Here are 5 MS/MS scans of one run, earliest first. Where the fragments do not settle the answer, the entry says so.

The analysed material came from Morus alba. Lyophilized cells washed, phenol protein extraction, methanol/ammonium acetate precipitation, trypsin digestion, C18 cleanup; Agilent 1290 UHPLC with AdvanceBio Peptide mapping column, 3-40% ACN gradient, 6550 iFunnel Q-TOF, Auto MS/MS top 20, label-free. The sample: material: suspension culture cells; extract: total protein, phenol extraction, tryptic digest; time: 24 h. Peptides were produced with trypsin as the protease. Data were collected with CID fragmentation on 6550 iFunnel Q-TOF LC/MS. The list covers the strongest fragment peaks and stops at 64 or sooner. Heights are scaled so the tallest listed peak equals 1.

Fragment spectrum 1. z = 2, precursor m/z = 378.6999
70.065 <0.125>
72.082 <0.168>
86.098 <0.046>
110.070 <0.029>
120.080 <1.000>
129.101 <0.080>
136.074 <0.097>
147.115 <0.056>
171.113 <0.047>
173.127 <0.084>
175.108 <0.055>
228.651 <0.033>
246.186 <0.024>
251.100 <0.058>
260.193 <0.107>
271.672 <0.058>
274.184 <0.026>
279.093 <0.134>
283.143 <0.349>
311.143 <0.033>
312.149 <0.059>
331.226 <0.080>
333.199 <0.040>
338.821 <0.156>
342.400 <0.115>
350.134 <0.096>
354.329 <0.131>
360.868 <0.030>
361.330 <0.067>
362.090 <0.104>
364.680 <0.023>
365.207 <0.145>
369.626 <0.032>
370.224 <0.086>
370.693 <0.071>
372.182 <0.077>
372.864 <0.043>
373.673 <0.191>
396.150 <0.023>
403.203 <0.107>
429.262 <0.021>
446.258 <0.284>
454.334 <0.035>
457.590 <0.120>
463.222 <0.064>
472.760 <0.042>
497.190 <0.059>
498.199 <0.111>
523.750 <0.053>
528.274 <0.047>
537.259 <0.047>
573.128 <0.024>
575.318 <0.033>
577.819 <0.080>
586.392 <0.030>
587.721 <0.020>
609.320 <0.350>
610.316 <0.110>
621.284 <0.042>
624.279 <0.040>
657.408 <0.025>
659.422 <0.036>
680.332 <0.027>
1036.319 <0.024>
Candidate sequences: no peptide assigned

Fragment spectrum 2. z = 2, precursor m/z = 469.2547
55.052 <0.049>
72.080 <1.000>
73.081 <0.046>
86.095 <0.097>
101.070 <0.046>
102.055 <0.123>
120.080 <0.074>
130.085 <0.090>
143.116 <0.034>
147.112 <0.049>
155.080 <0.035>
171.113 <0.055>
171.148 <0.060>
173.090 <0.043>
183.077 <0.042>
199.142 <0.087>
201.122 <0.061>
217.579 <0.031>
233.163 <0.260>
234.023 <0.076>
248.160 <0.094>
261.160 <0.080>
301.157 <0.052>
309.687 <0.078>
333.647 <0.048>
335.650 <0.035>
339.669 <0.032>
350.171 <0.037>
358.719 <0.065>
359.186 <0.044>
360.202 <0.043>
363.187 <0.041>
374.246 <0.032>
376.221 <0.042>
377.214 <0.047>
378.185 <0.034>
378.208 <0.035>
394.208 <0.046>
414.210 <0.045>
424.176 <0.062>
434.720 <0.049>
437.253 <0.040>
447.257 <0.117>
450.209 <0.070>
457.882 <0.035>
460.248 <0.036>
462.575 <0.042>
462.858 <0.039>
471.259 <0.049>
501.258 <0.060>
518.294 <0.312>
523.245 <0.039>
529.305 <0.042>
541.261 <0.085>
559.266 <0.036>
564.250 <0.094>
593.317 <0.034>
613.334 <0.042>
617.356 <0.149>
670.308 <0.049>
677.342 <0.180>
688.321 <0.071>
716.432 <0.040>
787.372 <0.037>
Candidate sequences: unassigned

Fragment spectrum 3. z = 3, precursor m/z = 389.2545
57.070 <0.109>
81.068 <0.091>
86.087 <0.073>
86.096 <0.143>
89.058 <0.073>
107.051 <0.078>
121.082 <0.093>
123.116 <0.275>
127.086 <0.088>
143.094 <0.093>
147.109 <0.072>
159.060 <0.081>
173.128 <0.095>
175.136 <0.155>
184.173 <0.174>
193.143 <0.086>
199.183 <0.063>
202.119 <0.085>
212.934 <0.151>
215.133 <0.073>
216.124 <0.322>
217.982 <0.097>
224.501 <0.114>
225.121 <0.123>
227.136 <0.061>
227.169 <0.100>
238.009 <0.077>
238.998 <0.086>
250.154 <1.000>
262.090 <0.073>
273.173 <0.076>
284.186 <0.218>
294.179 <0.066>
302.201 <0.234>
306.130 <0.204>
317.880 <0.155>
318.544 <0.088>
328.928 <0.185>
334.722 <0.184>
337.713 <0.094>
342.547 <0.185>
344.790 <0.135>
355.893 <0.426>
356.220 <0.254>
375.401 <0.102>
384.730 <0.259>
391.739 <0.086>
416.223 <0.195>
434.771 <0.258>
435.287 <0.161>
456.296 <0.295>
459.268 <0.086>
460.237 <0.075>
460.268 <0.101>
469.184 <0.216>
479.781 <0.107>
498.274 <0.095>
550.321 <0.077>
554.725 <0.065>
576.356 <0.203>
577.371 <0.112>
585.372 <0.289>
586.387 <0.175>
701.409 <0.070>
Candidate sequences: unassigned

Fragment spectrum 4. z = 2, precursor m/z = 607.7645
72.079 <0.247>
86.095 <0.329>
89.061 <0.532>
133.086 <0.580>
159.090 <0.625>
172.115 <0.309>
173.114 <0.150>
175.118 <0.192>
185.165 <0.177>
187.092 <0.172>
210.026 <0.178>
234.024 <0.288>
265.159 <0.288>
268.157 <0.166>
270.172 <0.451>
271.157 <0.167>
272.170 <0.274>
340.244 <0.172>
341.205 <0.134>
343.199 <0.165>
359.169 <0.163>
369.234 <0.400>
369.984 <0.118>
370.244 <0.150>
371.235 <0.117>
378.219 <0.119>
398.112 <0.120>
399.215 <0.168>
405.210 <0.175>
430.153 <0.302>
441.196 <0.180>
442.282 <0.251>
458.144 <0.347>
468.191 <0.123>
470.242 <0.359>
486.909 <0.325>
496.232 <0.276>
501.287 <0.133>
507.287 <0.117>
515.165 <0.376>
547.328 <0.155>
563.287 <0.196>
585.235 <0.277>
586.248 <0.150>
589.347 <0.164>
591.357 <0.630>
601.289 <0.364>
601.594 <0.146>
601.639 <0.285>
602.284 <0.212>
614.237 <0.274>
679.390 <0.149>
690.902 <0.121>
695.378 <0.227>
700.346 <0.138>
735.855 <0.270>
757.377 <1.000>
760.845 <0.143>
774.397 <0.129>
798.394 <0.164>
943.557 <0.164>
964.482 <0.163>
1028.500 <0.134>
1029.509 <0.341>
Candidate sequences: unidentified

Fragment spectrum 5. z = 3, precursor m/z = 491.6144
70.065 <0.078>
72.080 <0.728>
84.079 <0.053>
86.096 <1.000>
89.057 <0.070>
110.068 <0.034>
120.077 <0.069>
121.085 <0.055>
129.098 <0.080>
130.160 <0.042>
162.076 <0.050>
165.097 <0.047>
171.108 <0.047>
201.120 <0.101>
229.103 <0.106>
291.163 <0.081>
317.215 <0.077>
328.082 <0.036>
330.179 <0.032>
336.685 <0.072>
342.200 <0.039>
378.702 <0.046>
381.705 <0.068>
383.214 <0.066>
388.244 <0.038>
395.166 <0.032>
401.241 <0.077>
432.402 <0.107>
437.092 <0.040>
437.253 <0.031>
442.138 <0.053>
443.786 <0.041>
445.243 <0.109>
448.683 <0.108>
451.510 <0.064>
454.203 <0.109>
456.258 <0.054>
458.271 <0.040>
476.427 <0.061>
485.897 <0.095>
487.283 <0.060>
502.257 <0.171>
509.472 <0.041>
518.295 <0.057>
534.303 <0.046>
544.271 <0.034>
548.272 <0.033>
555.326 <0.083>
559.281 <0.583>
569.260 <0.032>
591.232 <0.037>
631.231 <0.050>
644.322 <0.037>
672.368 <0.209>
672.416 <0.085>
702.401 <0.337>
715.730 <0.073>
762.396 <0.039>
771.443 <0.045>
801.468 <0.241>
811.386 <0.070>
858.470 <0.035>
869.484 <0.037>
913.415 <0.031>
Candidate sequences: not identified